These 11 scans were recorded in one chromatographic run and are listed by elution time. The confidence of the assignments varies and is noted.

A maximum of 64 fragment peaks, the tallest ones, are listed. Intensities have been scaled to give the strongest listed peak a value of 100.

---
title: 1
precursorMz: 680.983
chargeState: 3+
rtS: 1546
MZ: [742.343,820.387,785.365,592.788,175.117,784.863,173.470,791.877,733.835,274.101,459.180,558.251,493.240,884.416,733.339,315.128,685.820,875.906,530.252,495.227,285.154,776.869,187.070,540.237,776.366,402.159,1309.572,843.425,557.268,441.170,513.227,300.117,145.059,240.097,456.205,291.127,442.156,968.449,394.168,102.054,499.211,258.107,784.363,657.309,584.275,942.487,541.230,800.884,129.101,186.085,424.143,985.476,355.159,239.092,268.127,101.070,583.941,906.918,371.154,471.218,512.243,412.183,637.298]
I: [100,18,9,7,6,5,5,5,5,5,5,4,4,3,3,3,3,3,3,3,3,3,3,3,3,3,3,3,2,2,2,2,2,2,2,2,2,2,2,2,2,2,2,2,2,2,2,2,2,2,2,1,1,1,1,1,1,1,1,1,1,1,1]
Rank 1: SGEQGVP(ox)GEAGAP(ox)GPAGSRGDR
Certainty: 70%
Measured neutral mass: 2039.927 Da
Marked peaks: [(101.07, "imm. Q"), (102.05, "imm. E"), (145.06, "b2"), (175.12, "y1"), (186.09, "internal-QG"), (187.07, "internal-GE"), (240.10, "internal-EQ-H2O"), (258.11, "internal-EQ"), (268.13, "internal-P(ox)GP"), (274.10, "b3"), (285.15, "internal-QGV"), (300.12, "internal-P(ox)GE"), (315.13, "internal-GEQ"), (371.15, "internal-P(ox)GEA"), (402.16, "b4"), (441.17, "b5-H2O"), (442.16, "b5-NH3"), (459.18, "b5"), (493.24, "y10^2"), (499.21, "internal-P(ox)GEAGA"), (530.25, "a6"), (540.24, "b6-H2O"), (557.27, "y12^2"), (558.25, "b6"), (584.28, "y13-NH3^2"), (592.79, "y13^2"), (657.31, "y14^2"), (685.82, "y15^2"), (733.34, "y16-H2O^2"), (733.84, "y16-NH3^2"), (742.34, "y16^2"), (791.88, "y17^2"), (820.39, "y18^2"), (875.91, "y19-NH3^2"), (884.42, "y19^2"), (968.45, "y10-NH3"), (985.48, "y10")]

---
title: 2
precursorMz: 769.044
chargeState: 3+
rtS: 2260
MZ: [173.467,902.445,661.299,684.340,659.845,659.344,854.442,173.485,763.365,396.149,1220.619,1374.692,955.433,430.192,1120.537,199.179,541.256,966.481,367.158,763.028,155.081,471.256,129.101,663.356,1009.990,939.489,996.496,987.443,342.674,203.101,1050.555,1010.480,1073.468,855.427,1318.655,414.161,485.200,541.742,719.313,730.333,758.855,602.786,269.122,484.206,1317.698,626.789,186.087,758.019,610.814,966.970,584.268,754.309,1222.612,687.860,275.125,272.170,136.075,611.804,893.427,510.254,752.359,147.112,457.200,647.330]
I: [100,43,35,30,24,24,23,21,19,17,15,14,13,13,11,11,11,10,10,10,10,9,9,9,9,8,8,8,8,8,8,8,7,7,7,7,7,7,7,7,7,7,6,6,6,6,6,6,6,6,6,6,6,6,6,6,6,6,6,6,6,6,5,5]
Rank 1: QGTSGAP(ox)GDKGP(ox)P(ox)GPVGLP(ox)GANGPR
Certainty: 35%
Measured neutral mass: 2304.110 Da
Marked peaks: [(186.09, "b2"), (269.12, "b3-H2O"), (272.17, "y2"), (342.67, "y7^2"), (414.16, "b5-NH3"), (484.21, "b6-H2O"), (485.20, "b6-NH3"), (610.81, "y13^2"), (684.34, "y7"), (763.03, "precursor-H2O^3"), (763.37, "precursor-NH3^3"), (854.44, "y9"), (893.43, "y19-H2O^2"), (902.45, "y19^2"), (966.48, "y21^2"), (1009.99, "y22^2"), (1050.56, "y11"), (1220.62, "y13")]

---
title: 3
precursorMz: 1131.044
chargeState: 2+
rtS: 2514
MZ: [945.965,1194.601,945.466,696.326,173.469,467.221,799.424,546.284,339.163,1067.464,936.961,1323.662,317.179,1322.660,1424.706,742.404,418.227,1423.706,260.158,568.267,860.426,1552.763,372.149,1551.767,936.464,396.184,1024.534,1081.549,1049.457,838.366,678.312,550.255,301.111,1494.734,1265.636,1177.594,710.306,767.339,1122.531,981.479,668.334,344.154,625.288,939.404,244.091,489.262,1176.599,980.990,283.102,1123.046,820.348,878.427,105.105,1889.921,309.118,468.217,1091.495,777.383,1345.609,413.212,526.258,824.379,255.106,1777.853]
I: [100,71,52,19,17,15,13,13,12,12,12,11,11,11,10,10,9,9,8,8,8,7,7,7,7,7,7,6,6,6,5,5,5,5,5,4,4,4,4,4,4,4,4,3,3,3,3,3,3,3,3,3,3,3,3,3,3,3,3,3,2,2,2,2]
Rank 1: GDAGAP(ox)GPAGATGAP(ox)GPQGPVGATGP(ox)K
Certainty: 70%
Measured neutral mass: 2260.073 Da
Marked peaks: [(244.09, "b3"), (260.16, "y2"), (283.10, "b4-H2O"), (301.11, "b4"), (317.18, "y3"), (339.16, "internal-AP(ox)GP"), (344.15, "a5"), (372.15, "b5"), (396.18, "internal-P(ox)GPQ"), (418.23, "y4"), (467.22, "internal-P(ox)GPAGA"), (489.26, "y5"), (546.28, "y6"), (550.26, "internal-P(ox)GPQGP"), (710.31, "b9"), (742.40, "y8"), (799.42, "y9"), (820.35, "b11-H2O"), (838.37, "b11"), (860.43, "y20^2"), (936.46, "y22-H2O^2"), (936.96, "y22-H2O^2 iso1"), (939.40, "b12"), (945.47, "y22^2"), (945.97, "y22^2 iso1"), (980.99, "y23^2"), (1024.53, "y11"), (1049.46, "b14-H2O"), (1067.46, "b14"), (1081.55, "y12"), (1122.53, "precursor-NH3^2"), (1176.60, "y13-H2O"), (1177.59, "y13-H2O iso1"), (1194.60, "y13"), (1265.64, "y14"), (1322.66, "y15"), (1323.66, "y15 iso1"), (1423.71, "y16"), (1424.71, "y16 iso1"), (1494.73, "y17"), (1551.77, "y18"), (1552.76, "y18 iso1"), (1889.92, "y22")]

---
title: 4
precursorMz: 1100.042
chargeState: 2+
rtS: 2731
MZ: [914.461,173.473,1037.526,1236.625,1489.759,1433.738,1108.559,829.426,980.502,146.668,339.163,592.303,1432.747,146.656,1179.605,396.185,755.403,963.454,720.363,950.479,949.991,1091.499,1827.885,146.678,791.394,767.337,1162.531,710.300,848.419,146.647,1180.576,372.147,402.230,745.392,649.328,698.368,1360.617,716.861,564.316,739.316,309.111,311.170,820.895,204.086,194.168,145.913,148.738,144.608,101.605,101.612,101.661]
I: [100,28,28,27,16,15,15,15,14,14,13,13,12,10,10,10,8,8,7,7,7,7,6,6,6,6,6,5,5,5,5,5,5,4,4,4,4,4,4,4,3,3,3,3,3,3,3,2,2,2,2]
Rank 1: GDAGAP(ox)GPAGPVGAAGPQGPAGATGPK
Certainty: 40%
Measured neutral mass: 2198.069 Da
Marked peaks: [(311.17, "internal-GPVG"), (339.16, "internal-AP(ox)GP"), (372.15, "b5"), (396.19, "internal-P(ox)GPAG"), (402.23, "y4"), (698.37, "y8"), (710.30, "b9"), (716.86, "y17^2"), (745.39, "y18^2"), (755.40, "y9"), (767.34, "b10"), (829.43, "y20^2"), (914.46, "y22^2"), (949.99, "y23^2"), (963.45, "b12"), (980.50, "y11"), (1037.53, "y12"), (1091.50, "b14"), (1108.56, "y13"), (1162.53, "b15"), (1179.61, "y14"), (1236.63, "y15"), (1432.75, "y17"), (1433.74, "y17 iso1"), (1489.76, "y18"), (1827.89, "y22")]

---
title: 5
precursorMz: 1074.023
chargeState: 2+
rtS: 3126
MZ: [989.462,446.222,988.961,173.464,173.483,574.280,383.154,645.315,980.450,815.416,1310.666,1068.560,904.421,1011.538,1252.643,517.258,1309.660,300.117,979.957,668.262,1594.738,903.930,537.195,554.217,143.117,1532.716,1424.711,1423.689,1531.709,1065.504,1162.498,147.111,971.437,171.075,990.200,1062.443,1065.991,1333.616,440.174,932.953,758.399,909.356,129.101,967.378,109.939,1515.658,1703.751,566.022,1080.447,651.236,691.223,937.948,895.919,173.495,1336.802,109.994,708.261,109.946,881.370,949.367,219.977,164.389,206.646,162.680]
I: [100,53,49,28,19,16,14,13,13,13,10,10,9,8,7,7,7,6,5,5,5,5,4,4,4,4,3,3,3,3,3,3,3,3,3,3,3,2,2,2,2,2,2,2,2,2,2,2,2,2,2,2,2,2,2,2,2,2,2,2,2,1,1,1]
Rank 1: GLP(ox)GPDGNNGP(ox)AGPVGLAGAP(ox)GEK
Certainty: 70%
Measured neutral mass: 2146.031 Da
Marked peaks: [(129.10, "y1-H2O"), (143.12, "a2"), (147.11, "y1"), (171.08, "internal-P(ox)G"), (300.12, "internal-P(ox)GE"), (383.15, "internal-P(ox)GPD"), (440.17, "internal-P(ox)GPDG"), (446.22, "y4"), (517.26, "y5"), (554.22, "internal-P(ox)GPDGN"), (574.28, "y6"), (645.32, "y7"), (758.40, "y8"), (815.42, "y9"), (903.93, "y20^2"), (979.96, "y22-H2O^2"), (980.45, "y22-NH3^2"), (988.96, "y22^2"), (989.46, "y22^2 iso1"), (1011.54, "y11"), (1062.44, "b12-NH3"), (1065.50, "precursor-NH3^2"), (1068.56, "y12"), (1252.64, "y14"), (1309.66, "y15"), (1310.67, "y15 iso1")]

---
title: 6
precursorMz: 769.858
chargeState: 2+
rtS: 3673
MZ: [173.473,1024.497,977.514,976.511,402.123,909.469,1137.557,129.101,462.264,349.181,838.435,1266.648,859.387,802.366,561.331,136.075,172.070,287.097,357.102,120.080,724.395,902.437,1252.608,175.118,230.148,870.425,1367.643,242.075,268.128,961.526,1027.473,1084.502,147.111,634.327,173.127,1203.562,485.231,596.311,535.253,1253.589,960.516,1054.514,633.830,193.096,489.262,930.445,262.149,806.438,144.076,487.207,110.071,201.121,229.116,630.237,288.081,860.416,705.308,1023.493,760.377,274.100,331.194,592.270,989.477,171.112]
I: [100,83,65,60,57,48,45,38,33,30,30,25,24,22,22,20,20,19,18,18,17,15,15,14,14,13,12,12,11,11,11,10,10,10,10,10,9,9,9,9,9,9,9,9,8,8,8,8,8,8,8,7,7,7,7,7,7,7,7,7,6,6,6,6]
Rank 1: (cam)-GGDDLDANYVLSSR
Certainty: 70%
Measured neutral mass: 1537.701 Da
Marked peaks: [(136.08, "imm. Y"), (144.08, "a2"), (172.07, "b2"), (175.12, "y1"), (262.15, "y2"), (287.10, "b3"), (288.08, "internal-GDD"), (349.18, "y3"), (402.12, "b4"), (462.26, "y4"), (561.33, "y5"), (630.24, "b6"), (724.40, "y6"), (838.44, "y7"), (909.47, "y8"), (1024.50, "y9"), (1252.61, "y11"), (1367.64, "y12")]

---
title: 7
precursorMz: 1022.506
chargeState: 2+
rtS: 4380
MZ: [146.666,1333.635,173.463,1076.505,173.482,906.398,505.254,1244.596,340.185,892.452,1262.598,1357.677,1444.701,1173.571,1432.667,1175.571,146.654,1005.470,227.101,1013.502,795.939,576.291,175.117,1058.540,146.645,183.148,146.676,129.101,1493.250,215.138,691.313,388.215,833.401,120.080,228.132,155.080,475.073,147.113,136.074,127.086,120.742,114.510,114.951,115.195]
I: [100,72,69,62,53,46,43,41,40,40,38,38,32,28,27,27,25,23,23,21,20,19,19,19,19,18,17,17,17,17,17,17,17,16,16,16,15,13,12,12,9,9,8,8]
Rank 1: SQGPLEVASVAVSQAN(deam)GMAAR
Certainty: 90%
Measured neutral mass: 2042.997 Da
Marked peaks: [(175.12, "y1"), (340.19, "internal-PLE"), (505.25, "y5"), (691.31, "y7"), (906.40, "y9"), (1005.47, "y10"), (1013.50, "precursor-H2O^2"), (1076.51, "y11"), (1175.57, "y12"), (1244.60, "y13-H2O"), (1262.60, "y13"), (1333.64, "y14")]

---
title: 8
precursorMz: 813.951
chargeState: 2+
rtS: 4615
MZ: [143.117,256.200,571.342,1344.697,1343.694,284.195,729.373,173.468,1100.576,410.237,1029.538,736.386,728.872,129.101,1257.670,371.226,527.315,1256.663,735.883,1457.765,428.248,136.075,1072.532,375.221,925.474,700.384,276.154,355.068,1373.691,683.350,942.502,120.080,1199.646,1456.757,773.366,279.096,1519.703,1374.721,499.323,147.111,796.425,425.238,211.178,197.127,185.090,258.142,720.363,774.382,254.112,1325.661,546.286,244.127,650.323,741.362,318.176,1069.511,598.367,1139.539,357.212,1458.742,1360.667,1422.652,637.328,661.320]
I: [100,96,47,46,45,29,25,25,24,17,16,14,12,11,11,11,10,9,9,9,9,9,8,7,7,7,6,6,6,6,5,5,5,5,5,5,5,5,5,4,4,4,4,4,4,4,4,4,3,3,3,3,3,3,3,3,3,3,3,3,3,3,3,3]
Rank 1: (cam)-IISGVASELEPVVEK
Certainty: 70%
Measured neutral mass: 1625.887 Da
Marked peaks: [(129.10, "y1-H2O"), (143.12, "a1"), (147.11, "y1"), (197.13, "internal-PV"), (244.13, "internal-SGV"), (256.20, "a2"), (258.14, "y2-H2O"), (276.15, "y2"), (284.20, "b2"), (357.21, "y3-H2O"), (371.23, "b3"), (375.22, "y3"), (410.24, "b4-H2O"), (425.24, "internal-EPVV"), (428.25, "b4"), (499.32, "a5"), (527.32, "b5"), (571.34, "y5"), (683.35, "y6-NH3"), (700.38, "y6"), (925.47, "y8-NH3"), (942.50, "y8"), (1029.54, "y9"), (1100.58, "y10"), (1199.65, "y11"), (1256.66, "y12"), (1257.67, "y12 iso1"), (1343.69, "y13"), (1344.70, "y13 iso1")]

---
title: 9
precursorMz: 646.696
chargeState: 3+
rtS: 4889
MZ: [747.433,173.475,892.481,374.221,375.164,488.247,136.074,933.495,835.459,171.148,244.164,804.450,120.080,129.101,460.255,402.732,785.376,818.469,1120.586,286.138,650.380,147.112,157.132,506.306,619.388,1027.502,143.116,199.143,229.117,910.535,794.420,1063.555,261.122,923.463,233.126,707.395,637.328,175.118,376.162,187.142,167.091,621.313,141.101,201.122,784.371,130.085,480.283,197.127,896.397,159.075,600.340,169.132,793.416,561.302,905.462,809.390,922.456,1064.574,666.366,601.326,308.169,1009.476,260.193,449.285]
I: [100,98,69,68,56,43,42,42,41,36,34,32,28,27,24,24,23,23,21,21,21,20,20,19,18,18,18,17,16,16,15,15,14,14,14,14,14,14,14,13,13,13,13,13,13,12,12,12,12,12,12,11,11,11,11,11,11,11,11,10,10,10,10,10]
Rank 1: VVIH(cam)LTDGLDAPYNILK
Certainty: 65%
Also possible: (cam)-VVIHLTDGLDAPYNILK 5%
The doubt is over which residue is modified.
Measured neutral mass: 1937.066 Da
Marked peaks for the first candidate: [(129.10, "y1-H2O"), (130.09, "y1-NH3"), (136.07, "imm. Y"), (147.11, "y1"), (171.15, "a2"), (187.14, "y3^2"), (199.14, "b2"), (201.12, "internal-LD-CO"), (229.12, "internal-LD"), (233.13, "internal-PY-CO"), (244.16, "y4^2"), (260.19, "y2"), (261.12, "internal-PY"), (286.14, "internal-DGL"), (308.17, "internal-IH(cam)"), (374.22, "y6^2"), (375.16, "internal-PYN"), (488.25, "internal-PYNI"), (506.31, "b4"), (601.33, "internal-PYNIL"), (619.39, "b5"), (650.38, "y5"), (747.43, "y6"), (818.47, "y7"), (835.46, "b7"), (892.48, "b8"), (933.50, "y8"), (1120.59, "b10")]

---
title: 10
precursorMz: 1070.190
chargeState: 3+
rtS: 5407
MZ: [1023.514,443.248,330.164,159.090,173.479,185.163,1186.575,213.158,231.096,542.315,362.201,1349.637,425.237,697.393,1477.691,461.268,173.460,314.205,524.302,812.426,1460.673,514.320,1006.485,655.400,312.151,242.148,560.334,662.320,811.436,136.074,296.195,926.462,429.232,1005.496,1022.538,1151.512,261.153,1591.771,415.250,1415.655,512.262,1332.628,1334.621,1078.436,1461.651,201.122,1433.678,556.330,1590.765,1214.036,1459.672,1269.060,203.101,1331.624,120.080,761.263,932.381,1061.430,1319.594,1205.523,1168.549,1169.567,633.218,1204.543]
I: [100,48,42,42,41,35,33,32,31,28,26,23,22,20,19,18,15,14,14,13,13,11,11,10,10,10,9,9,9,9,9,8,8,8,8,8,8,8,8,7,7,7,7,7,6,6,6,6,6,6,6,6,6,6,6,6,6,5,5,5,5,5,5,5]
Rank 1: LVTEVIQNGDDFTWIQYYPNN(deam)HVVTNK
Certainty: 55%
Also possible: LVTEVIQNGDDFTWIQYYPN(deam)NHVVTNK 45%
The doubt is over which residue is modified.
Protein match: Gastrotropin-like protein (ROHU_003058, A0A498LG54)
Position in protein: 37-63
Measured neutral mass: 3207.548 Da
Marked peaks for the first candidate: [(120.08, "imm. F"), (136.07, "imm. Y"), (159.09, "imm. W"), (185.16, "a2"), (201.12, "internal-VT"), (203.10, "internal-TE-CO"), (213.16, "b2"), (231.10, "internal-TE"), (242.15, "internal-IQ"), (261.15, "y2"), (296.20, "b3-H2O"), (312.15, "internal-VTE-H2O"), (314.21, "b3"), (330.16, "internal-VTE"), (362.20, "y3"), (415.25, "a4"), (425.24, "b4-H2O"), (429.23, "internal-VTEV"), (443.25, "b4"), (461.27, "y4"), (512.26, "y9^2"), (514.32, "a5"), (524.30, "b5-H2O"), (542.32, "b5"), (560.33, "y5"), (655.40, "b6"), (662.32, "internal-PNN(deam)HVV"), (697.39, "y6"), (812.43, "y7"), (926.46, "y8"), (1005.50, "y9-H2O"), (1006.49, "y9-NH3"), (1023.51, "y9"), (1186.58, "y10"), (1204.54, "y20-H2O^2"), (1269.06, "y21-NH3^2"), (1349.64, "y11"), (1415.66, "b13-NH3"), (1459.67, "y12-H2O"), (1460.67, "y12-NH3"), (1477.69, "y12"), (1590.77, "y13"), (1591.77, "y13 iso1")]

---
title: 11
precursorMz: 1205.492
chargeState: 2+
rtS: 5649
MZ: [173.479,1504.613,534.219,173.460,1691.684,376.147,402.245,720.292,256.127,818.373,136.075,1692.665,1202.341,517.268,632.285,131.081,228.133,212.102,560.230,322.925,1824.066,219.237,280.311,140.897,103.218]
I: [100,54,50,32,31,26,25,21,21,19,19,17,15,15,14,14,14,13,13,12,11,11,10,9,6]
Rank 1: (cam)-TPYDWGEPNEC(cam)WWDDINR
Certainty: 40%
Measured neutral mass: 2408.969 Da
Marked peaks: [(131.08, "a1"), (136.08, "imm. Y"), (212.10, "internal-PN"), (228.13, "a2"), (256.13, "b2"), (376.15, "internal-PYD"), (402.25, "y3"), (517.27, "y4"), (534.22, "b4"), (720.29, "b5"), (818.37, "y6"), (1504.61, "y11")]

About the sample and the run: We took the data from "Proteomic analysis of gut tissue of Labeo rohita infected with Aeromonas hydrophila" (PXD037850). Taxon: Labeo rohita. Sample conditions: material: intestine tissue; treatment: vehicle (PBS injection); time: 48 hours post infection. Digested with trypsin. Acquisition details: instrument Orbitrap Fusion, fragmentation HCD.